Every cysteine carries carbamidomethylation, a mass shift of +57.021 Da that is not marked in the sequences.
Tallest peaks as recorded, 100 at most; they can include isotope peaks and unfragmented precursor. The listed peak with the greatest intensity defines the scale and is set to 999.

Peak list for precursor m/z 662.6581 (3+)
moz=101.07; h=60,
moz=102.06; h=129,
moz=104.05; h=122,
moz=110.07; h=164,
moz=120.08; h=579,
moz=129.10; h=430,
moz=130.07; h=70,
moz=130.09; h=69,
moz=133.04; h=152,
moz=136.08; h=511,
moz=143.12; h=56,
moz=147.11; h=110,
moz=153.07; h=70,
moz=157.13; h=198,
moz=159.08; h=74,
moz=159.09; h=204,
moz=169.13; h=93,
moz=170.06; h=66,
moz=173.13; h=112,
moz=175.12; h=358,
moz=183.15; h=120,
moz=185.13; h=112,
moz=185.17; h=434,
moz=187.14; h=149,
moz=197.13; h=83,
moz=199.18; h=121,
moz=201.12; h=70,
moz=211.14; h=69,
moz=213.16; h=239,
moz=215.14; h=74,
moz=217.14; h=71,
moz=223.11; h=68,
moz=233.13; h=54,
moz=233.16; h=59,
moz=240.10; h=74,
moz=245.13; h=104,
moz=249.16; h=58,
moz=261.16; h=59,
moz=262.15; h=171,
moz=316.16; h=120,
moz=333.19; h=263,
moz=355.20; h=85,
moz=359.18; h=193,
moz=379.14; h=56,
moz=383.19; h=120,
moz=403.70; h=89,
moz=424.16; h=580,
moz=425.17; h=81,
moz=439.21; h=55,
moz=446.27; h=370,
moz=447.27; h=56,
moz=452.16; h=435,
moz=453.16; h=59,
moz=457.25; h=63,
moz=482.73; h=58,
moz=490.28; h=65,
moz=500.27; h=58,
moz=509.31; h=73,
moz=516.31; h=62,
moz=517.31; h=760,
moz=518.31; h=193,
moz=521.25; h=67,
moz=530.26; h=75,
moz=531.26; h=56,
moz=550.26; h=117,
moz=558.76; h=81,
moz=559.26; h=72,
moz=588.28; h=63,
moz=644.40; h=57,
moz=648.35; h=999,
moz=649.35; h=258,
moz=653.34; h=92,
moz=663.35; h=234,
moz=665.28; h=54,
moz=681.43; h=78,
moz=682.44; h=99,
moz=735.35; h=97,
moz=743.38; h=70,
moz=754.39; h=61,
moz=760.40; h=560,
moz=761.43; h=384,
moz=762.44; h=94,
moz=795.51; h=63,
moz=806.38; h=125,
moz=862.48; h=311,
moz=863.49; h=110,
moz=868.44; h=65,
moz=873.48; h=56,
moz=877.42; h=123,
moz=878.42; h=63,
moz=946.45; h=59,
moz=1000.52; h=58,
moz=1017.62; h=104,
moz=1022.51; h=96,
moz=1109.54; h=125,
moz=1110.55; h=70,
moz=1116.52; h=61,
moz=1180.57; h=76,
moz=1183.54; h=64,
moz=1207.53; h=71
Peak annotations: 175.12 is y1; 262.15 is y2; 333.19 is y3; 446.27 is y4; 517.31 is y5; 648.35 is y6; 761.43 is y7; 862.48 is y8; 1022.51 is y9; 1109.54 is y10; 1180.57 is y11; 213.16 is b2; 588.28 is b6; 735.35 is b7; 806.38 is b8; 877.42 is b9; 245.13 is y2-17; 316.16 is y3-17; 946.45 is b10-18; 1207.53 is b12-18; 185.17 is a2; 157.13 is internal AL-28; 159.08 is internal SA; 185.13 is internal AL; 187.14 is internal TL-28; 197.13 is internal TL-18; 215.14 is internal TL; 379.14 is internal ACF; 104.05 is imm(M); 120.08 is imm(F); 133.04 is imm(C(cam)); 447.27 is y4 isotope; 518.31 is y5 isotope; 649.35 is y6 isotope; 762.44 is y7 isotope; 863.49 is y8 isotope; 878.42 is b9 isotope; 1110.55 is y10 isotope
Ranking:
#1 LVGSACFAASCTLMALASR 0.99
PTMs: only the fixed ones
Molecular formula: C83H140N24O26S3
Precursor error: -0.4 ppm
Bond coverage: 14 of 18
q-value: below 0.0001
Source protein: Large neutral amino acids transporter small subunit 3 (Slc43a1, Q8BSM7)
Protein's organism: Mus musculus
Neutral mass: 1984.952 Da

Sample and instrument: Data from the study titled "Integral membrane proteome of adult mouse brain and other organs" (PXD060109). Species sampled: Mus musculus. Sample details: genotype: wild type; material: heart; extract: integral membrane fraction (carbonate-extracted); time: adult. The protease used was trypsin.